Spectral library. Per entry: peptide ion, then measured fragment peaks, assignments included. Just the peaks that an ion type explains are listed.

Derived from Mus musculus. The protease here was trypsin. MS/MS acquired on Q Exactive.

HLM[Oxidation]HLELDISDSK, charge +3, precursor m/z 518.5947
110.07 ... 84% <imm(H)>,
129.10 ... 98% <y1-H2O+>,
130.09 ... 35% <y1-NH3+>,
147.11 ... 56% <y1+>,
173.13 ... 42% <IS-CO internal>,
183.11 ... 20% <IS-H2O internal>,
201.12 ... 38% <IS internal>,
215.14 ... 16% <LE-CO internal>,
216.14 ... 12% <y2-H2O+>,
223.15 ... 22% <a2+>,
229.12 ... 15% <LD internal>,
234.15 ... 100% <y2+>,
243.13 ... 17% <LE internal>,
251.15 ... 31% <b2+>,
268.13 ... 23% <b4++>,
324.67 ... 20% <b5++>,
389.19 ... 36% <b6++>,
436.20 ... 30% <y4+>,
471.25 ... 60% <b4-CH4SO+>,
503.24 ... 46% <b8++>,
507.25 ... 21% <a4+>,
510.27 ... 22% <y9++>,
535.25 ... 54% <b4+>,
549.29 ... 23% <y5+>,
648.33 ... 13% <b5+>,
664.32 ... 29% <y6+>,
777.39 ... 31% <y7+>,
906.45 ... 21% <y8+>,
1005.49 ... 14% <b8+>
Match confidence: secure, 99%

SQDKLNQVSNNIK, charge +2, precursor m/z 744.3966
129.10 ... 100% <y1-H2O+>,
130.09 ... 28% <y1-NH3+>,
147.11 ... 51% <y1+>,
216.10 ... 66% <b2+>,
244.13 ... 50% <DK internal>,
331.12 ... 22% <b3+>,
572.30 ... 27% <b5+>,
575.31 ... 63% <y5+>,
579.34 ... 15% <y10++>,
913.48 ... 20% <b8+>,
916.48 ... 47% <y8+>,
1029.56 ... 22% <y9+>
Match confidence: secure, 99%

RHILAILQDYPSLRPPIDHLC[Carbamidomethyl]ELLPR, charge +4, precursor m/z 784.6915
223.16 ... 5% <HI-CO internal>,
242.15 ... 15% <LQ internal>,
244.09 ... 16% <QD internal>,
251.15 ... 5% <HI internal>,
255.14 ... 8% <y2-NH3+>,
260.67 ... 5% <b4++>,
272.17 ... 19% <y2+>,
296.19 ... 7% <b5++>,
352.73 ... 6% <b6++>,
357.18 ... 25% <LQD internal>,
385.25 ... 8% <y3+>,
407.25 ... 14% <b3+>,
498.34 ... 18% <y4+>,
519.28 ... 6% <y8++>,
520.34 ... 20% <b4+>,
530.82 ... 16% <b9++>,
560.29 ... 5% <PPIDH internal>,
563.38 ... 6% <a5+>,
591.37 ... 58% <b5+>,
627.38 ... 7% <y5+>,
638.35 ... 25% <y16+++>,
676.46 ... 18% <a6+>,
692.71 ... 26% <y17+++>,
704.46 ... 80% <b6+>,
730.39 ... 8% <y12++>,
780.42 ... 7% <prec-NH3++++>,
787.42 ... 55% <y6+>,
817.55 ... 32% <b7+>,
900.49 ... 21% <y7+>,
908.49 ... 20% <y15++>,
948.50 ... 8% <y16-NH3++>,
957.03 ... 100% <y16++>,
1037.56 ... 36% <y8+>,
1038.56 ... 50% <y17++>,
1050.09 ... 22% <b18++>,
1050.60 ... 43% <b18++ 13C>,
1060.63 ... 69% <b9+>,
1096.09 ... 28% <y18++>,
1160.11 ... 7% <y19++>,
1223.69 ... 7% <b10+>,
1459.76 ... 12% <y12+>
Match confidence: secure, 99%